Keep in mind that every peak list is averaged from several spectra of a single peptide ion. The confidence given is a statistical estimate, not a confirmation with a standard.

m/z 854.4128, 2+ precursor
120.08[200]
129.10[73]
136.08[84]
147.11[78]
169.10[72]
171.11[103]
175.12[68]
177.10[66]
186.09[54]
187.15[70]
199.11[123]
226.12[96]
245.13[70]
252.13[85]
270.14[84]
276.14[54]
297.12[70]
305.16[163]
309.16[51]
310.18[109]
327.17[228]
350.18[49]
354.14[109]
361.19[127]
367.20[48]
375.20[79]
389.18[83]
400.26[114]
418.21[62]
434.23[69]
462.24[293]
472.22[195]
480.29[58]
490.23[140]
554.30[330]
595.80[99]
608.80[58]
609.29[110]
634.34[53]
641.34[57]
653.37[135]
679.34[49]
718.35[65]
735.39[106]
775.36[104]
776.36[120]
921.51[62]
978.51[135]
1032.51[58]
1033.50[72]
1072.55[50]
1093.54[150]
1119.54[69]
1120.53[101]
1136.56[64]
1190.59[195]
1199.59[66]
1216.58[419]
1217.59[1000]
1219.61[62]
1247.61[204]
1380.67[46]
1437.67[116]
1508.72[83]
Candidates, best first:
1. AGGFQGPN(deam)GSVTTVESAK, probability 99%
Modified residues: deamidation on N8
Chemical formula: C72H114N20O28
Theoretical neutral mass: 1706.8111 Da
From protein: Protein YgiW (ygiW, P0ADU5)
Position in protein: 36-53
Order not fixed by the main ion series: A1-G3, F4-Q5, G9-V11, T13-V14, E15-A17
Matched peaks:
| m/z | ion |
|---|---|
| 120.08 | imm(F) |
| 129.10 | y1-18 |
| 147.11 | y1 |
| 186.09 | b3 |
| 434.23 | y4 |
| 595.80 | y12^2+ |
| 634.34 | y6 |
| 679.34 | y14-18^2+ |
| 735.39 | y7 |
| 978.51 | y10 |
| 1093.54 | y11 |
| 1190.59 | y12 |
| 1247.61 | y13 |

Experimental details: Sample: Escherichia coli. Fragmentation type: HCD.